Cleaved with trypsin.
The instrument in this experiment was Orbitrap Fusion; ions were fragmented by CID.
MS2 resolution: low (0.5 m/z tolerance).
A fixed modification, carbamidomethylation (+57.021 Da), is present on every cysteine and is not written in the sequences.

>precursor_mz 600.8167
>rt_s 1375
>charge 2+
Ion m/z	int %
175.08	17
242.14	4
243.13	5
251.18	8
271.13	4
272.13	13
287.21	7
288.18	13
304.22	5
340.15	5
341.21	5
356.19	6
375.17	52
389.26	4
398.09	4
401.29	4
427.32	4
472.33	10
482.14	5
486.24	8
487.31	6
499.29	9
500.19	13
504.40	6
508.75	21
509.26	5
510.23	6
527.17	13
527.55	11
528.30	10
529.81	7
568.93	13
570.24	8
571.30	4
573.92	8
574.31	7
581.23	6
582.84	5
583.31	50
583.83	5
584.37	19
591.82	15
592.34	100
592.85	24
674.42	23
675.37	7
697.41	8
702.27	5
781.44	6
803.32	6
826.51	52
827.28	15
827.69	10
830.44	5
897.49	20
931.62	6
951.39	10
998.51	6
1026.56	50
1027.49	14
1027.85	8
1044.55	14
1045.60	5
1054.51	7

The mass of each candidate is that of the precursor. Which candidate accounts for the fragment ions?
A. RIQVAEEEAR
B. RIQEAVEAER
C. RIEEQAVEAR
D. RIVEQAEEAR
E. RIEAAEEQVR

Candidate B: RIQEAVEAER.

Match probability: 0.99
Peak labels: 826.51 (b7) | 375.17 (y3) | 1026.56 (b9) | 674.42 (y6) | 897.49 (b8) | 175.08 (y1) | 591.82 (p-H2O++) | 1044.55 (y9) | 527.17 (b4) | 499.29 (a4) | 697.41 (b6) | 486.24 (y4-H2O) | 287.21 (y2-NH3) | 675.37 (y6 M+1) | 803.32 (y7) | 581.23 (b5-NH3) | 504.40 (y4) | 510.23 (b4-NH3) | 998.51 (a9) | 304.22 (y2) | 1045.60 (y9 M+1) | 509.26 (b4-H2O) | 242.14 (a2)